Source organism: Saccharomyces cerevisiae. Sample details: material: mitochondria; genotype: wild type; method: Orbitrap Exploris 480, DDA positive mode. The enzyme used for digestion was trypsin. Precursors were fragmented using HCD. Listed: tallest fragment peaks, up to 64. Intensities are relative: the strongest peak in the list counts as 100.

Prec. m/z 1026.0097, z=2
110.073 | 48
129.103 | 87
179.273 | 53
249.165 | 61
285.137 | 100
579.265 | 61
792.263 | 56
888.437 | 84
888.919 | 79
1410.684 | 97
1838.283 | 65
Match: KFHDLQNAYEILSDETK (low, 60%)
Measured neutral mass: 2050.005 Da
What each peak is:
y12: 1410.684
y1-H2O: 129.103
y15^2: 888.437
y5: 579.265
H immonium: 110.073